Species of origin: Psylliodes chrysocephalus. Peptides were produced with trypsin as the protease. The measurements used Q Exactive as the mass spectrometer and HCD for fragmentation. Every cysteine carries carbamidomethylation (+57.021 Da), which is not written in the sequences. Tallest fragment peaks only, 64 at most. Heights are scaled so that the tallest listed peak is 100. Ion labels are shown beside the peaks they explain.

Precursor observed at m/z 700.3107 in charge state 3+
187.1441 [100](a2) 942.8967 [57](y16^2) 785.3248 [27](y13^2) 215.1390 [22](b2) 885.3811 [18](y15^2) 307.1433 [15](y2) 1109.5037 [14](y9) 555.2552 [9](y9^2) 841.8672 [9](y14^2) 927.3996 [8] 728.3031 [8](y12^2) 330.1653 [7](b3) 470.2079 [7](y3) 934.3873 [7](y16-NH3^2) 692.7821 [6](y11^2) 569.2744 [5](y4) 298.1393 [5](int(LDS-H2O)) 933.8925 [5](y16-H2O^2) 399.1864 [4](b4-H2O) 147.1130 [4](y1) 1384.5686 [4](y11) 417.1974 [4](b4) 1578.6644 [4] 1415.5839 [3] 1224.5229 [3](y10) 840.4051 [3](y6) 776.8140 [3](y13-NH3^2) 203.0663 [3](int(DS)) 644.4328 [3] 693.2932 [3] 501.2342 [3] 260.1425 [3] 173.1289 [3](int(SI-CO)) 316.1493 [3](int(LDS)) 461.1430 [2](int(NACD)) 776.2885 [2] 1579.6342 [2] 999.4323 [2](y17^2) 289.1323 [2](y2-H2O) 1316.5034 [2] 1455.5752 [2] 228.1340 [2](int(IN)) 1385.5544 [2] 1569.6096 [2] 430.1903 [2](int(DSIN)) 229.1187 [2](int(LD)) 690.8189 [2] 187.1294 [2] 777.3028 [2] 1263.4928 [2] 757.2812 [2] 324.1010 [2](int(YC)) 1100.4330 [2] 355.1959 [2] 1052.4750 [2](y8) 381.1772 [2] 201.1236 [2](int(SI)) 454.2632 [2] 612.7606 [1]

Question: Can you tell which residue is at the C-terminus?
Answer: Residue: lysine (K).

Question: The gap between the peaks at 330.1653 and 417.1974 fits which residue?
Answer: The residue mass of serine (S) is 87.0320, which matches the gap of 87.0321.

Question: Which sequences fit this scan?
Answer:
#1 TLDSINACDGPDRDVYCK: 99%

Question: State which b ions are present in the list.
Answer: b2, b3 and b4.

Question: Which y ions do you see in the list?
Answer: y1, y2, y3, y4, y6, y8, y9, y10, y11, y12, y13, y14, y15, y16 and y17.

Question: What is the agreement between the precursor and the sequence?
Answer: The computed m/z is 700.3105; the error is therefore +0.3 ppm.